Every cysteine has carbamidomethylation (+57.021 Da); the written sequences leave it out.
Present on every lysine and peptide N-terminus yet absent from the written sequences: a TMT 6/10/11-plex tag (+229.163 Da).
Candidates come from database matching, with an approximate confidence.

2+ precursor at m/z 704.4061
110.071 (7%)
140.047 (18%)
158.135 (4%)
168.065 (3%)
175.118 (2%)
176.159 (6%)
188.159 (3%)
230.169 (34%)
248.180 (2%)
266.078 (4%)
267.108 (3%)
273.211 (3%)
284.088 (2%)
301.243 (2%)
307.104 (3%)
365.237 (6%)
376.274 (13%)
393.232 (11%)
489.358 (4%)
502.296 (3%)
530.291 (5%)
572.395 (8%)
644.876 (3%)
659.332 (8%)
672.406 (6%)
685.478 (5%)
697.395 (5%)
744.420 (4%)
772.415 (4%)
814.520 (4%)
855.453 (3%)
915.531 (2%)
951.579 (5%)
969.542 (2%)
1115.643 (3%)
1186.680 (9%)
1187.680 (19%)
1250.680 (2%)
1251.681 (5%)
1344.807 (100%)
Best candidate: YHEIM[Oxidation]IK (prob. 99%)
Modified residues: oxidation on M5 | Elemental formula: C59[13C]8H108N12[15N]2O16S | Precursor error: -1.5 ppm | Share of listed intensity explained: 38% | Observed mass: 1406.798 Da | Residues the ladder does not order: none
Explained peaks:
H immonium: 110.071
tag ion: 230.169
a1: 365.237
y1: 376.274
b1: 393.232
y2: 489.358
a2: 502.296
b2: 530.291
y3-CH4SO: 572.395
b3: 659.332
parent-CH4SO^2: 672.406
y4-CH4SO: 685.478
a4: 744.420
b4: 772.415
y5-CH4SO: 814.520
b5-CH4SO: 855.453
y6-CH4SO: 951.579

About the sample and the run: The sample material stems from Nematostella vectensis. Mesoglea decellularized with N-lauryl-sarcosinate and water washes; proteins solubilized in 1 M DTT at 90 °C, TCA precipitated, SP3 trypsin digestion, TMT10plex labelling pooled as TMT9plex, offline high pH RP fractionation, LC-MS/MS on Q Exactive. Recorded for this sample: material: decellularized mesoglea (extracellular matrix). Digestion was done with trypsin. Instrument for these spectra: Q Exactive.